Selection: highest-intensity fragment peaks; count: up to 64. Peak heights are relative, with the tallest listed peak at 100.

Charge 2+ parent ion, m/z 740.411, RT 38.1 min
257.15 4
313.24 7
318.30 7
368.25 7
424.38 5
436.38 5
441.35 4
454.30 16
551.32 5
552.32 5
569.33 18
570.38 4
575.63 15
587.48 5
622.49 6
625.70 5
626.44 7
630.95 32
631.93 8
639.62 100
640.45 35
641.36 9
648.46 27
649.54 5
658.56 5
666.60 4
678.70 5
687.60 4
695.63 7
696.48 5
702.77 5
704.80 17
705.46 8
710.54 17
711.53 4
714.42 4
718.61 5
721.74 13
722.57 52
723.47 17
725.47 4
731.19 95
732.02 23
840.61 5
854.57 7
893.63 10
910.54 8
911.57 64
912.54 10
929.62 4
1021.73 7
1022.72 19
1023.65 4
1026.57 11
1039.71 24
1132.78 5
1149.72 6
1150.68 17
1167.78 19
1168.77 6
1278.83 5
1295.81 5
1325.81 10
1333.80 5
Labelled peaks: 313.24 is b3 | 318.30 is y2 | 424.38 is b4-NH3 | 436.38 is y3-H2O | 441.35 is b4 | 454.30 is y3 | 569.33 is b5 or y4 | 575.63 is y10-H2O++ | 622.49 is y5-H2O | 626.44 is b6 | 639.62 is y11-H2O++ | 640.45 is y5 | 641.36 is y5 M+1 | 648.46 is y11++ | 731.19 is p-H2O++ | 840.61 is b8 | 854.57 is y7 | 893.63 is b9-H2O or y8-H2O | 911.57 is y8 | 912.54 is y8 M+1 | 1021.73 is y9-H2O | 1026.57 is b10 | 1039.71 is y9 | 1149.72 is y10-H2O | 1150.68 is y10-NH3 | 1167.78 is y10 | 1168.77 is y10 M+1 | 1278.83 is y11-NH3 | 1295.81 is y11 | 1325.81 is b12
Assignment: ALQQQGLTADK(+8)YK(+8) (prob. 0.99)
Calculated monoisotopic mass: 1478.8064 Da
Cleavages seen: 9 of 12
Protein: Foldase protein PrsA (prsA, A6QI23)
Location: 101-113
Species: Staphylococcus aureus
Measured neutral mass: 1478.807 Da

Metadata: The sample is from Staphylococcus aureus subsp. aureus str. Newman. Protein digestion was performed with trypsin. Fragmentation method: CID. MS2 resolution: low (0.5 m/z tolerance).